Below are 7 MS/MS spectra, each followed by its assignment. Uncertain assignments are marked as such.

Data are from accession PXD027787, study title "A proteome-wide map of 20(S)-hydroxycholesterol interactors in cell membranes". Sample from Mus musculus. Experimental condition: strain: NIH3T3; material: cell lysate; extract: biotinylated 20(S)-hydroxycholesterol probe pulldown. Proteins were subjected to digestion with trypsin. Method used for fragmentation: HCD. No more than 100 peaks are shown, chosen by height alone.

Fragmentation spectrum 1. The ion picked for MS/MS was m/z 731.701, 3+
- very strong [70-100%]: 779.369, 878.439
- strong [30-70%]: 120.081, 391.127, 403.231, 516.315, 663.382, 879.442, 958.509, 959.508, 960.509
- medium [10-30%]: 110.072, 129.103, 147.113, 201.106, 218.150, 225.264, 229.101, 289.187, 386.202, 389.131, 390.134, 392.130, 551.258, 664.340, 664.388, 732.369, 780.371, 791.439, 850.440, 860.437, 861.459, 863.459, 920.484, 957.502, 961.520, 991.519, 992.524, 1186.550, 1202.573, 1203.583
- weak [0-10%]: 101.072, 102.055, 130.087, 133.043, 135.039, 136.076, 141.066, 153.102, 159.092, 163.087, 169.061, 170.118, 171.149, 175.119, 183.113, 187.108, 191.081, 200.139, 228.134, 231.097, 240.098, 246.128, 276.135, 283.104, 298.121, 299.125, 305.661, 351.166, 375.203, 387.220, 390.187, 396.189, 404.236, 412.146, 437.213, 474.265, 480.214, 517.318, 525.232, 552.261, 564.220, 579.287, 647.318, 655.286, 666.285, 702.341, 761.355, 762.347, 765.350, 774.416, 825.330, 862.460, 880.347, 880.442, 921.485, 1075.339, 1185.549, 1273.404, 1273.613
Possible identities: no reliable match

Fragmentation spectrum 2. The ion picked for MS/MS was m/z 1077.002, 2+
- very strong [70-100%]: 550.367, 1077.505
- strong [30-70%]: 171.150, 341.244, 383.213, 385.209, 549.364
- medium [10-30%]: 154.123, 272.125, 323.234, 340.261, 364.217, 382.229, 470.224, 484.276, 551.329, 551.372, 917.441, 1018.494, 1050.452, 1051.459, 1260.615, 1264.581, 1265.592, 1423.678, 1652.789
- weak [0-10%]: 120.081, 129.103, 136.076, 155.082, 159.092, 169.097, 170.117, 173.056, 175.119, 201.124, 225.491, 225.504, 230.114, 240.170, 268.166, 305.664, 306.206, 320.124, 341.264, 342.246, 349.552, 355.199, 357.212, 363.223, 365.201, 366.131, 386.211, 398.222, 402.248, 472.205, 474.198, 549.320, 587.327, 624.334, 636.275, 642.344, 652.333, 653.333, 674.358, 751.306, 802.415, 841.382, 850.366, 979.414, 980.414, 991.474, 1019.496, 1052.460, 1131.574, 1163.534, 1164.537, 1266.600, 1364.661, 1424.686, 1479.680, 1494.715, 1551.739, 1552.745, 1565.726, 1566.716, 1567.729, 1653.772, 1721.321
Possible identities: none found

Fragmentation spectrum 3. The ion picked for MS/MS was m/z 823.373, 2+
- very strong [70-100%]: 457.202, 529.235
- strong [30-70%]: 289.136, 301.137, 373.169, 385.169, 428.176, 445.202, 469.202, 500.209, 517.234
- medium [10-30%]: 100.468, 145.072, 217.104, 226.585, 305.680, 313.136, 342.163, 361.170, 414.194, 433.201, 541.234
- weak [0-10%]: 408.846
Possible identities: unknown

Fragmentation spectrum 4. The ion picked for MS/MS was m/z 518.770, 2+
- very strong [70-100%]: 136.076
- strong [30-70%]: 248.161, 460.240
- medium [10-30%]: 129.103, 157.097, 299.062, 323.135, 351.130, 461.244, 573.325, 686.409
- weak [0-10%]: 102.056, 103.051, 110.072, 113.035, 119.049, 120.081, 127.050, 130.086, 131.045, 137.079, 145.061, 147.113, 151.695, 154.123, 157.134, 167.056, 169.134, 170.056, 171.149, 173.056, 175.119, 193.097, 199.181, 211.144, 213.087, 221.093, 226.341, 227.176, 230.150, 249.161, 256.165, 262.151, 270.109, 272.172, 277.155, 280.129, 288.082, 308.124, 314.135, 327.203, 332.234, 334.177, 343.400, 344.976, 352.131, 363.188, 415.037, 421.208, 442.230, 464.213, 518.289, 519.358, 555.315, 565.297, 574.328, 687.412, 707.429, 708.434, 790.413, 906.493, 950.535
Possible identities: no peptide assigned

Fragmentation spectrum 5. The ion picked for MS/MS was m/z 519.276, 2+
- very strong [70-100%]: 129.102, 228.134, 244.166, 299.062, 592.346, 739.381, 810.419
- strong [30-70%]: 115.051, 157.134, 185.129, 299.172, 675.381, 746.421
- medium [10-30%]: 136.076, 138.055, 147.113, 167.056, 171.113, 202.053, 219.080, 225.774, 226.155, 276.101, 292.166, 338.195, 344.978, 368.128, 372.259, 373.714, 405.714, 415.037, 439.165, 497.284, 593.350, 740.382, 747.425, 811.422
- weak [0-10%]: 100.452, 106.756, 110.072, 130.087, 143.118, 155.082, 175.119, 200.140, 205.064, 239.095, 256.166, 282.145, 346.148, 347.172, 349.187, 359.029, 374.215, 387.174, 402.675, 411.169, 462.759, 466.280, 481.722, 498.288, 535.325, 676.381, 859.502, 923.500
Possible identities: not identified

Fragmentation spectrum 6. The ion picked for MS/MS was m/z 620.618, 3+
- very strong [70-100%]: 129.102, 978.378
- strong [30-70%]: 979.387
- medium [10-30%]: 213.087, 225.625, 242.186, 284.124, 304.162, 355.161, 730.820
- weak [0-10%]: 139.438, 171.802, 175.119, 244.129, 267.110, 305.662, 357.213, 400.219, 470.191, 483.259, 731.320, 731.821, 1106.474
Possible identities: unassigned

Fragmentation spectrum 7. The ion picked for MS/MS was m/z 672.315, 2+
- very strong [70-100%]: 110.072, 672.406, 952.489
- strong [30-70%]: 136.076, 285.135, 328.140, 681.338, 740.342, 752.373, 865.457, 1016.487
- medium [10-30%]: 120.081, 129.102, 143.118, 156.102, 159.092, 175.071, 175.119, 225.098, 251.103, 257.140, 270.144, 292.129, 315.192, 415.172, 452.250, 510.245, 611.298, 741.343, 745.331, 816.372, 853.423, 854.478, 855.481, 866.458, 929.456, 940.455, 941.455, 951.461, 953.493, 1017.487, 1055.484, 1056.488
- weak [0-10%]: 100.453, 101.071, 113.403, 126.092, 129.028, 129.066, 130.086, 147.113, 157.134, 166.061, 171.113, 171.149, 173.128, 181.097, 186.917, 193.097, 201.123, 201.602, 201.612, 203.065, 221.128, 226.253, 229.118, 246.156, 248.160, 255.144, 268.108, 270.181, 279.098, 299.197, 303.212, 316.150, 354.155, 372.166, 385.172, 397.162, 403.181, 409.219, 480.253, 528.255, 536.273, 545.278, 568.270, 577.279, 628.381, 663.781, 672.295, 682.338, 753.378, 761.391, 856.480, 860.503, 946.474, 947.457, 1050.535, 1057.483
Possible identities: no confident match